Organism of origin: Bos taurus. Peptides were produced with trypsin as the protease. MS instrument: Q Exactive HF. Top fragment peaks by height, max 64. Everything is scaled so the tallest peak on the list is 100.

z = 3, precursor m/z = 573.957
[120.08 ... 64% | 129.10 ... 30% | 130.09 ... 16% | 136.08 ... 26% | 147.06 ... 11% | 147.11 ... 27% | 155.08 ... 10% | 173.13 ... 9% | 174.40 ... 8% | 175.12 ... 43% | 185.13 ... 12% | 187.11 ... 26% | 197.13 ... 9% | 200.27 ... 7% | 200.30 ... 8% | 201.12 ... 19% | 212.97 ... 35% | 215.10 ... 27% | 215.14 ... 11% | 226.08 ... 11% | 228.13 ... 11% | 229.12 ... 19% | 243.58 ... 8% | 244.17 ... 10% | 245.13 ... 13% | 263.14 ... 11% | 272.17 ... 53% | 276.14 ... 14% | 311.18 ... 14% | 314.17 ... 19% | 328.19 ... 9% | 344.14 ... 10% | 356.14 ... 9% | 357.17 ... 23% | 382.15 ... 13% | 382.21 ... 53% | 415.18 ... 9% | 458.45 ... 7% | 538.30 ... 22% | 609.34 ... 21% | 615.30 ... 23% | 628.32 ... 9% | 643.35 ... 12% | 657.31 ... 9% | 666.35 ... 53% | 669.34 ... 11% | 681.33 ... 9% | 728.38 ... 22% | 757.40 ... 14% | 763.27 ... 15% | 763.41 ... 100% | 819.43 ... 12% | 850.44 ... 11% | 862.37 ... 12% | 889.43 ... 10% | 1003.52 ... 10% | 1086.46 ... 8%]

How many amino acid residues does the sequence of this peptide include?
The peptide has 16 residues.

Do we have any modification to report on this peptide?
Modifications to report: none.

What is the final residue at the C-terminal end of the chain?
Arginine (R)

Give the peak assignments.
136.08  imm Y
175.12  y1
187.11  a2
215.10  b2
314.17  b3
382.21  y7(2+)
415.18  DVEA internal
538.30  y4
609.34  y5
666.35  y6
763.41  y7
850.44  y8

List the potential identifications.
1) VDVEALENSPGATYVR (almost certain, 99%)